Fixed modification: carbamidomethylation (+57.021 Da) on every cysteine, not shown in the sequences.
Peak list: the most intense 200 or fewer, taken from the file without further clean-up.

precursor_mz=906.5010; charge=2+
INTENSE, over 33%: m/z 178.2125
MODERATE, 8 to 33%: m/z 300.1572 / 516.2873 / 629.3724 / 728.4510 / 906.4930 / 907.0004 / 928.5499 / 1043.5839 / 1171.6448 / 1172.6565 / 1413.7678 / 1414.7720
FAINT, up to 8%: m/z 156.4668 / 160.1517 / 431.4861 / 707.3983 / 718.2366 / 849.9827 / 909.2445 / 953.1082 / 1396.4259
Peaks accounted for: y4 at 516.2873, y5 +I at 629.3724, y6 +V at 728.4510, y8 +SL at 928.5499, y9 +D at 1043.5839, y10 +Q at 1171.6448, y11 +K(gg) at 1413.7678, y11++ at 707.3983, b3 +EGI at 300.1572, y10 iso1 at 1172.6565, y11 iso1 at 1414.7720
Call: EGIVK(gg)QDSLVINLNR, confident, 99%
Intensity explained: 47%; Backbone bonds with an ion: 8 of 14; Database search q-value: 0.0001; Protein match: FACT complex subunit SPT16 (SUPT16H, Q9Y5B9); Protein positions: 643-657; Organism: Homo sapiens; Observed mass: 1810.987 Da; Order not shown by the fragments: E1-I3, S8-L9, N12-R15

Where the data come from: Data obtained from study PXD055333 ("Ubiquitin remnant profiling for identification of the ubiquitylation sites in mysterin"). Origin (species): Homo sapiens. Recorded for this sample: strain: HEK293T; material: cells; genotype: mysterin RING finger mutant (H4014N) overexpression; extract: K-ε-GG ubiquitin remnant peptide enrichment. Enzyme: trypsin. Instrument used: Orbitrap Fusion Lumos. Fragmentation used: HCD.